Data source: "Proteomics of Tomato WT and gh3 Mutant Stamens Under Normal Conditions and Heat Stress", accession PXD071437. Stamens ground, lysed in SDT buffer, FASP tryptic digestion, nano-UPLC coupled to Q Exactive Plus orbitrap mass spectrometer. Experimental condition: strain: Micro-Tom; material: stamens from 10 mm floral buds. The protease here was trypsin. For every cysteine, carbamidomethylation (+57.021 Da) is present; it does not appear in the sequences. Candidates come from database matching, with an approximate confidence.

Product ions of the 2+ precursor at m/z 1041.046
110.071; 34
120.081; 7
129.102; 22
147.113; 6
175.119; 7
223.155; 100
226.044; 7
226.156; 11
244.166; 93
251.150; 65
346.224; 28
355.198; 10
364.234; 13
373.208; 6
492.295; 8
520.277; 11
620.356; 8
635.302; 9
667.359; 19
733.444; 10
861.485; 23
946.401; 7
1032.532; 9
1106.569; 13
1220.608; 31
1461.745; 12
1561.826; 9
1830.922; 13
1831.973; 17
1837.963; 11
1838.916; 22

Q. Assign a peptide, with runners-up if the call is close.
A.
* HILQQLQNMNIIDFEPK, probability 99%

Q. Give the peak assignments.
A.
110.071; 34 imm H
120.081; 7 imm F
129.102; 22 y1-18
147.113; 6 y1
175.119; 7 ?
223.155; 100 a2
226.044; 7 ?
226.156; 11 y2-18
244.166; 93 y2
251.150; 65 b2
346.224; 28 b3-18
355.198; 10 y3-18
364.234; 13 b3
373.208; 6 y3
492.295; 8 b4
520.277; 11 y4
620.356; 8 b5
635.302; 9 y5
667.359; 19 b11^2
733.444; 10 b6
861.485; 23 b7
946.401; 7 ?
1032.532; 9 precursor-17^2
1106.569; 13 b9
1220.608; 31 b10
1461.745; 12 y12
1561.826; 9 b13
1830.922; 13 y15
1831.973; 17 ?
1837.963; 11 b15
1838.916; 22 ?

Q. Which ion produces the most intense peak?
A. What appears at m/z 223.155 is a2, namely the first 2 residues (HI), charge 1+, minus CO.